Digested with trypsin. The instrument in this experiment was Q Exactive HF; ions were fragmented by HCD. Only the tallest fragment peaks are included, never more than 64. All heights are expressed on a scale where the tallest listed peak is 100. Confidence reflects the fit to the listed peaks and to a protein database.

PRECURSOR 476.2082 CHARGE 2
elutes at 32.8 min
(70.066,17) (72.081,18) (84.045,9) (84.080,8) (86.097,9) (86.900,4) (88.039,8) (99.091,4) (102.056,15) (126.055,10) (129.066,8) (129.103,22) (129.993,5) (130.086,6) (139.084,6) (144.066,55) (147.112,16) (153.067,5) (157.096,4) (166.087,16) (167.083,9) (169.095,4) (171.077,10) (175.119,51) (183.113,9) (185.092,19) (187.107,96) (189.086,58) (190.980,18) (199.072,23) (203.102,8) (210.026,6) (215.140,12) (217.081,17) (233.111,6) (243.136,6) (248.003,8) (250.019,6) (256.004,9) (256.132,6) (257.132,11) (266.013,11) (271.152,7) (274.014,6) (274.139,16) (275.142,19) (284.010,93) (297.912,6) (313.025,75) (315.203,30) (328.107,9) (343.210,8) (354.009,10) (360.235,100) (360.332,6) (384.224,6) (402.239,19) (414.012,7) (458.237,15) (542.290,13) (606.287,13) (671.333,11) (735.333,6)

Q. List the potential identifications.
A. DTEGM(ox)SPAK (confident, 99%)

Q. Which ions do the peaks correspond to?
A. imm P at 70.066 | imm E-H2O at 84.045 | imm K-NH3 at 84.080 | a1 at 88.039 | imm E at 102.056 | y1-H2O at 129.103 | y1-NH3 at 130.086 | y1 at 147.112 | a2 at 189.086 | b2-H2O at 199.072 | b2 at 217.081 | y5 2+ at 275.142 | y3 at 315.203 | b3-H2O at 328.107 | y4-H2O at 384.224 | y4 at 402.239 | y6-CH4SO at 542.290 | y6 at 606.287 | y7-CH4SO at 671.333 | y7 at 735.333

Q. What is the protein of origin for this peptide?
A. Aminoglycoside 3'-phosphotransferase (kanR, E2DP59, Streptococcus pneumoniae), residues 22 to 30; number of other genes with the same peptide: 1.

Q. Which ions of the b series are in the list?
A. b2.

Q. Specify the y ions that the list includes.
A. y1, y3, y4, y5, y6 and y7.

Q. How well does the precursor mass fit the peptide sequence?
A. The mass error is +0.4 ppm, as the calculated m/z is 476.2080.